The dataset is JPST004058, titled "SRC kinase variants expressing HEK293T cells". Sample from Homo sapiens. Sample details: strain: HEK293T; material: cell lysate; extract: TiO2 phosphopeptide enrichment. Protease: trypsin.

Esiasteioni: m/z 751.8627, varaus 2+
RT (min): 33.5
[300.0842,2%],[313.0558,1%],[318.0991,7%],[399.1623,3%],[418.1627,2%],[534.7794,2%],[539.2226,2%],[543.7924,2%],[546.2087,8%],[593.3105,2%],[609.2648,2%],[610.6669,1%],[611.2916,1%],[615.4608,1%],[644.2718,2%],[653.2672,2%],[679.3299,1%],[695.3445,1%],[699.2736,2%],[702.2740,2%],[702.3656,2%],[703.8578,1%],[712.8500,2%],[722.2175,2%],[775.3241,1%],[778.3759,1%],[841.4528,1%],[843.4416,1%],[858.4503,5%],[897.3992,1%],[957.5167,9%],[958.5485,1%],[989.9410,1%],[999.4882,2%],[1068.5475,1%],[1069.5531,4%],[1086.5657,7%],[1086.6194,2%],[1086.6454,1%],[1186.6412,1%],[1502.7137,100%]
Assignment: DSDVEVY[Phospho]NIIKK
Estimated probability: 90%
Molecular formula: C63H104N15O25P; Monoisotopic mass: 1501.7065 Da; Mass error: +2.9 ppm; Share of listed intensity explained: 77%; Backbone bonds with an ion: 4 of 11; Protein: Serine hydroxymethyltransferase, cytosolic (SHMT1, P34896); Residues: 28-39; Protein's organism: Homo sapiens; Measured neutral mass: 1501.711 Da; Residues whose order the peaks leave open: D1-D3, Y7-K12
Fragment ions: 858.45 y(6), 957.52 y(7), 1086.57 y(8), 543.79 y(8) 2+, 593.31 y(9) 2+, 318.10 b(3), 546.21 b(5), 1068.55 y(8)-H2O, 1069.55 y(8)-NH3, 534.78 y(8)-H2O 2+, 300.08 b(3)-H2O, 1502.71 prec